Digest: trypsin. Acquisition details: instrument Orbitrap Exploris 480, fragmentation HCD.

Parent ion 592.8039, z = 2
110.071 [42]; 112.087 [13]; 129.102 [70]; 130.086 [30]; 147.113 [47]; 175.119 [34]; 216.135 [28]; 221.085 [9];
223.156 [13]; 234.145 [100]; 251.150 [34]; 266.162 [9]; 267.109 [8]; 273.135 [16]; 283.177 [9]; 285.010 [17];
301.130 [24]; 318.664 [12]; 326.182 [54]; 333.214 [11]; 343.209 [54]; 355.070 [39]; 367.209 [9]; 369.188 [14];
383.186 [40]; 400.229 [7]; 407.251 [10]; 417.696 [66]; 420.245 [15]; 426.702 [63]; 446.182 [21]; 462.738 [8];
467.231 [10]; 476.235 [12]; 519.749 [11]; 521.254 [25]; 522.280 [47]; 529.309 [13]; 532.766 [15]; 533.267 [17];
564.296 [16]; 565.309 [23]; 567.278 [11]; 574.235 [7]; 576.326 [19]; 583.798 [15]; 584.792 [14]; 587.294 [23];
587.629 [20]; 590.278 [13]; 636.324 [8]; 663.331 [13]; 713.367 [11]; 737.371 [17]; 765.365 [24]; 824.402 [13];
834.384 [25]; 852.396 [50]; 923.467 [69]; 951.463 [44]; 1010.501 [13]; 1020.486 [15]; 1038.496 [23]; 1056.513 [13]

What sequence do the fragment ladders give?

The precursor ion (m/z 592.8039, charge 2+) has a neutral mass of 1183.593 Da.

y-ion series, C-terminus onward, starting at 19.018 (water plus a proton):
y1 147.113: +128.095 = K
y2 234.145: +87.032 = S
y3 333.214: +99.069 = V
y4 420.245: +87.031 = S
y6 663.331: +243.086 = maybe D + Q, or E + N, or G + W; order not shown
Gap between the last y ion and the whole peptide (MH+): 521.27 = a stretch of undetermined residues

b ladder, starting at 1.007 for a proton, read from the N-terminus:
b? 407.251: +406.244 = a stretch of undetermined residues
b? 522.280: +115.029 = D
b? 636.324: +114.044 = N
b? 765.365: +129.041 = E
b? 852.396: +87.031 = S
b? 951.463: +99.067 = V
b? 1038.496: +87.033 = S
What remains between the final b ion and the whole peptide (MH+, less water)? 128.09 = K

That gives [406.244]DNESVSK; these steps do not settle the rest.

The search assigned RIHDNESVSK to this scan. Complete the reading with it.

RIH accounts for the 406.244 gap (calc. 406.244).
Whole peptide: calculated 1183.595 Da, measured 1183.593.

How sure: 99%
Fragment annotation: 147.113 y1, 234.145 y2, 333.214 y3, 420.245 y4, 663.331 y6, 407.251 b3, 522.280 b4, 636.324 b5, 318.664 b5^2, 765.365 b6, 383.186 b6^2, 852.396 b7, 426.702 b7^2, 951.463 b8, 476.235 b8^2, 1038.496 b9, 519.749 b9^2, 129.102 y1-H2O, 130.086 y1-NH3, 216.135 y2-H2O, 834.384 b7-H2O, 417.696 b7-H2O^2, 467.231 b8-H2O^2, 1020.486 b9-H2O, 737.371 a6, 824.402 a7, 923.467 a8, 1010.501 a9, 583.798 parent-H2O^2, 223.156 int. IH-CO, 251.150 int. IH, 110.071 immonium H, 112.087 immonium R-NH3